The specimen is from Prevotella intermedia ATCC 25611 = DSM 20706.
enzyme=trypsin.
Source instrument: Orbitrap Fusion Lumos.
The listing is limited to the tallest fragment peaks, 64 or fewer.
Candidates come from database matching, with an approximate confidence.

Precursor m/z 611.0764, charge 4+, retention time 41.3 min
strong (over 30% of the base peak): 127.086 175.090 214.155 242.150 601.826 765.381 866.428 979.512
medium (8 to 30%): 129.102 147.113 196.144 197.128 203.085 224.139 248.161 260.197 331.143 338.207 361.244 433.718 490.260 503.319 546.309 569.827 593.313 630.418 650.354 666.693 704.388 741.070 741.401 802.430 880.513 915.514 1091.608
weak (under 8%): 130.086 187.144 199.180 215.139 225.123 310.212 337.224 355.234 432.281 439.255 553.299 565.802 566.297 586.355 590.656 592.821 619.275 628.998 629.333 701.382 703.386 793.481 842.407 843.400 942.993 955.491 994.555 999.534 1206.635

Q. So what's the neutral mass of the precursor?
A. Using (m/z − 1.00728) × 4, the mass is 2440.276 Da.

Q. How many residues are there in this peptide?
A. 22 residues.

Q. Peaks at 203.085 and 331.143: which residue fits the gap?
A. gap=128.058; residue=glutamine (Q); residue mass=128.059

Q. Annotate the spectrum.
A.
- y1+, 147.113
- y2+, 260.197
- y6+, 630.418
- y7+, 793.481
- y8+, 880.513
- y9+, 994.555
- y10+, 1091.608
- y10++, 546.309
- y11+, 1206.635
- y13++, 703.386
- y16+++, 590.656
- y17++, 942.993
- y17+++, 628.998
- y18++, 999.534
- y18+++, 666.693
- y19+++, 704.388
- y21++++, 593.313
- b2+, 203.085
- b3+, 331.143
- y1-H2O+, 129.102
- y1-NH3+, 130.086
- a2+, 175.090
- y17+++ M+1, 629.333

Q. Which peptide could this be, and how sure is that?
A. AMQIIDNHLAKDPNSYSALVLK
Probability: 99%
Probable second peptide in the scan: QIITDM(ox)AALTK, charge 2, m/z 610.83; its peaks: b2+ 242.150, y2+ 248.161, b3+ 355.234, y3+ 361.244, y4+ 432.281, y5+ 503.319, y6+ 650.354, y7+ 765.381, y8+ 866.428, y9+ 979.512